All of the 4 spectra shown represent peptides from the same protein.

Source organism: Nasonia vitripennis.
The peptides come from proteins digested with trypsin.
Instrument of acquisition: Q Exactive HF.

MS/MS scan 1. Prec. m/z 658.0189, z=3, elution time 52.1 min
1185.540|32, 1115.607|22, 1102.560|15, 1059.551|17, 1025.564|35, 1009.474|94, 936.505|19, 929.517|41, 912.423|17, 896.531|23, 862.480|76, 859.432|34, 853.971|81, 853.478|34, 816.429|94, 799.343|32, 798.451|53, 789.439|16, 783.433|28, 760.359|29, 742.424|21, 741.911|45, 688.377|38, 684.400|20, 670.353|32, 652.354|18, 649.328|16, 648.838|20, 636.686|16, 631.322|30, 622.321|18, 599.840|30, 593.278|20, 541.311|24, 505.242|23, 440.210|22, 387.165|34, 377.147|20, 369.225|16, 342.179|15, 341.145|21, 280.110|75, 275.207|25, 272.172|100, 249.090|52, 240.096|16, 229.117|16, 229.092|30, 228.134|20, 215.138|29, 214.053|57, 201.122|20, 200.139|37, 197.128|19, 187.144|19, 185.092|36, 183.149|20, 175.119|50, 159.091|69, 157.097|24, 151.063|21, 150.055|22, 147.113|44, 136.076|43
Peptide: TM(ox)QIDTLKELIEHEKK 99%
Annotated peaks:
1185.540|32 none, 1115.607|22 none, 1102.560|15 none, 1059.551|17 none, 1025.564|35 y8, 1009.474|94 none, 936.505|19 none, 929.517|41 none, 912.423|17 none, 896.531|23 none, 862.480|76 y14^2+, 859.432|34 none, 853.971|81 y14-NH3^2+, 853.478|34 y14-H2O^2+, 816.429|94 none, 799.343|32 none, 798.451|53 y13^2+, 789.439|16 y13-H2O^2+, 783.433|28 y6, 760.359|29 none, 742.424|21 none, 741.911|45 y12^2+, 688.377|38 none, 684.400|20 y11^2+, 670.353|32 y5, 652.354|18 none, 649.328|16 none, 648.838|20 none, 636.686|16 p-CH4SO^3+, 631.322|30 none, 622.321|18 none, 599.840|30 none, 593.278|20 none, 541.311|24 y4, 505.242|23 none, 440.210|22 none, 387.165|34 none, 377.147|20 b3, 369.225|16 none, 342.179|15 none, 341.145|21 none, 280.110|75 none, 275.207|25 y2, 272.172|100 none, 249.090|52 b2, 240.096|16 none, 229.117|16 none, 229.092|30 none, 228.134|20 none, 215.138|29 none, 214.053|57 none, 201.122|20 none, 200.139|37 none, 197.128|19 none, 187.144|19 none, 185.092|36 b2-CH4SO, 183.149|20 none, 175.119|50 none, 159.091|69 none, 157.097|24 none, 151.063|21 none, 150.055|22 none, 147.113|44 y1, 136.076|43 none

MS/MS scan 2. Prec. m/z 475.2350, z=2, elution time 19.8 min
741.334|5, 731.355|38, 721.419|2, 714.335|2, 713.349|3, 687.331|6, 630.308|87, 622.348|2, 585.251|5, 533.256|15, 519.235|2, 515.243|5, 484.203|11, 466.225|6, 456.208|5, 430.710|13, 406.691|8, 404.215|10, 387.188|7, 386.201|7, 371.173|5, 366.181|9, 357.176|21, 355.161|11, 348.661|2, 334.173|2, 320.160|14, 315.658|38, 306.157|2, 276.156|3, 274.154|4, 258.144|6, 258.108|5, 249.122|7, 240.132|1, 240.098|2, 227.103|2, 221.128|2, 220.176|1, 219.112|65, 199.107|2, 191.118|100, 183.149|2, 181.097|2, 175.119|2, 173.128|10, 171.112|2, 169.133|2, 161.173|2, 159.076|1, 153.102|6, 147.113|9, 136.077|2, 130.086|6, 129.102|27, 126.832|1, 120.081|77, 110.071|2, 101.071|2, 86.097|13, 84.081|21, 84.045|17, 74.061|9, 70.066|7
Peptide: AFTPEQEK 99%
Annotated peaks:
741.334|5 none, 731.355|38 y6, 721.419|2 none, 714.335|2 y6-NH3, 713.349|3 y6-H2O, 687.331|6 none, 630.308|87 y5, 622.348|2 none, 585.251|5 none, 533.256|15 y4, 519.235|2 none, 515.243|5 y4-H2O, 484.203|11 internal PEQE, 466.225|6 p-H2O^2+, 456.208|5 internal TPEQ, 430.710|13 y7-H2O^2+, 406.691|8 none, 404.215|10 y3, 387.188|7 y3-NH3, 386.201|7 y3-H2O, 371.173|5 none, 366.181|9 y6^2+, 357.176|21 y6-H2O^2+, 355.161|11 internal PEQ, 348.661|2 none, 334.173|2 none, 320.160|14 b3, 315.658|38 y5^2+, 306.157|2 none, 276.156|3 y2, 274.154|4 none, 258.144|6 y2-H2O, 258.108|5 internal EQ, 249.122|7 internal FT, 240.132|1 none, 240.098|2 internal EQ-H2O, 227.103|2 internal PE, 221.128|2 internal FT-CO, 220.176|1 none, 219.112|65 b2, 199.107|2 internal TP, 191.118|100 a2, 183.149|2 none, 181.097|2 internal TP-H2O, 175.119|2 none, 173.128|10 none, 171.112|2 internal TP-CO, 169.133|2 none, 161.173|2 none, 159.076|1 none, 153.102|6 none, 147.113|9 y1, 136.077|2 none, 130.086|6 y1-NH3, 129.102|27 y1-H2O, 126.832|1 none, 120.081|77 imm(F), 110.071|2 none, 101.071|2 imm(Q), 86.097|13 none, 84.081|21 imm(K-NH3), 84.045|17 imm(E-H2O), 74.061|9 imm(T), 70.066|7 imm(P)

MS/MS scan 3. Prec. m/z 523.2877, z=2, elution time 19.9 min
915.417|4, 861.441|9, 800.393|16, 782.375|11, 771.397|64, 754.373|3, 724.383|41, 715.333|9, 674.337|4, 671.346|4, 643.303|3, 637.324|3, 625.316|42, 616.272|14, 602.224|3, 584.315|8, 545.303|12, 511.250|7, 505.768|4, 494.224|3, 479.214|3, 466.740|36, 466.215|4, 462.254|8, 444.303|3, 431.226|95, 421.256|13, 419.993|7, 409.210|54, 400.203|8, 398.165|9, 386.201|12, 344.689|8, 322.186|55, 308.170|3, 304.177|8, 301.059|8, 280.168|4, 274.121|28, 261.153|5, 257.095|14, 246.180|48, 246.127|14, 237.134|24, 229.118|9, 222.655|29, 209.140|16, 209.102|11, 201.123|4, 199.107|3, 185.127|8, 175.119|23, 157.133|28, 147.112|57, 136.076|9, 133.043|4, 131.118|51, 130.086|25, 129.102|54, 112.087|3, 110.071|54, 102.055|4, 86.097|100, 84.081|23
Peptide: LAHVYSEVK 99%
Annotated peaks:
915.417|4 none, 861.441|9 y7, 800.393|16 b7, 782.375|11 b7-H2O, 771.397|64 none, 754.373|3 none, 724.383|41 y6, 715.333|9 none, 674.337|4 none, 671.346|4 b6, 643.303|3 none, 637.324|3 none, 625.316|42 y5, 616.272|14 none, 602.224|3 none, 584.315|8 b5, 545.303|12 none, 511.250|7 none, 505.768|4 none, 494.224|3 none, 479.214|3 internal VYSE, 466.740|36 y8^2+, 466.215|4 none, 462.254|8 y4, 444.303|3 none, 431.226|95 y7^2+, 421.256|13 b4, 419.993|7 none, 409.210|54 none, 400.203|8 none, 398.165|9 none, 386.201|12 none, 344.689|8 none, 322.186|55 b3, 308.170|3 internal AHV, 304.177|8 b3-H2O, 301.059|8 none, 280.168|4 none, 274.121|28 none, 261.153|5 none, 257.095|14 none, 246.180|48 y2, 246.127|14 none, 237.134|24 internal HV, 229.118|9 internal EV, 222.655|29 none, 209.140|16 internal HV-CO, 209.102|11 internal AH, 201.123|4 internal EV-CO, 199.107|3 none, 185.127|8 b2, 175.119|23 none, 157.133|28 a2, 147.112|57 y1, 136.076|9 imm(Y), 133.043|4 none, 131.118|51 none, 130.086|25 y1-NH3, 129.102|54 y1-H2O, 112.087|3 none, 110.071|54 imm(H), 102.055|4 imm(E), 86.097|100 imm(L/I), 84.081|23 imm(K-NH3)

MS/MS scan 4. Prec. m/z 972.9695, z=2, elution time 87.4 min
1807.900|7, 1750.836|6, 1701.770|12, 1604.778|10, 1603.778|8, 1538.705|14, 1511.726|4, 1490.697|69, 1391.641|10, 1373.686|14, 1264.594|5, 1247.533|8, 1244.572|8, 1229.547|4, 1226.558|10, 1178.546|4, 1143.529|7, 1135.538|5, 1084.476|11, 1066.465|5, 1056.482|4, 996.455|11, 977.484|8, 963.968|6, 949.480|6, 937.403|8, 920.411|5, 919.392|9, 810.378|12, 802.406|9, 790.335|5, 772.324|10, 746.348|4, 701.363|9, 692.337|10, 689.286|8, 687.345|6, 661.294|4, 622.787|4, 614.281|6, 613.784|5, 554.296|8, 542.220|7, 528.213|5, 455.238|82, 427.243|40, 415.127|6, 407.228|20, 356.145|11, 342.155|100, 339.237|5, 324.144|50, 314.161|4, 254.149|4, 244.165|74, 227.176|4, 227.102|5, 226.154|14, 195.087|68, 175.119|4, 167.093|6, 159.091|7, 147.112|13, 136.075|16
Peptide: HGFIPEEWFTFFYPK 99%
Annotated peaks:
1807.900|7 none, 1750.836|6 y13, 1701.770|12 b13, 1604.778|10 y12 iso1, 1603.778|8 y12, 1538.705|14 b12, 1511.726|4 none, 1490.697|69 y11, 1391.641|10 b11, 1373.686|14 none, 1264.594|5 y9, 1247.533|8 none, 1244.572|8 b10, 1229.547|4 none, 1226.558|10 b10-H2O, 1178.546|4 none, 1143.529|7 b9, 1135.538|5 none, 1084.476|11 none, 1066.465|5 none, 1056.482|4 none, 996.455|11 b8, 977.484|8 none, 963.968|6 p-H2O^2+, 949.480|6 y7, 937.403|8 none, 920.411|5 none, 919.392|9 none, 810.378|12 b7, 802.406|9 y6, 790.335|5 internal PEEWFT, 772.324|10 none, 746.348|4 none, 701.363|9 y5, 692.337|10 none, 689.286|8 internal PEEWF, 687.345|6 none, 661.294|4 none, 622.787|4 b10^2+, 614.281|6 b10-H2O^2+ iso1, 613.784|5 b10-H2O^2+, 554.296|8 y4, 542.220|7 internal PEEW, 528.213|5 none, 455.238|82 b4, 427.243|40 a4, 415.127|6 none, 407.228|20 y3, 356.145|11 internal PEE, 342.155|100 b3, 339.237|5 none, 324.144|50 b3-H2O, 314.161|4 a3, 254.149|4 none, 244.165|74 y2, 227.176|4 none, 227.102|5 internal PE, 226.154|14 y2-H2O, 195.087|68 b2, 175.119|4 none, 167.093|6 a2, 159.091|7 imm(W), 147.112|13 y1, 136.075|16 imm(Y)

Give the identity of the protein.
ATP synthase subunit b (100124008, A0A7M6UW33).

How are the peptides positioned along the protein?
HGFIPEEWFTFFYPK (45-59), TMQIDTLKELIEHEKK (129-144), LAHVYSEVK (175-183), AFTPEQEK (215-222).

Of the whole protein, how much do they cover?
Of 238 residues, they cover 48 (20%).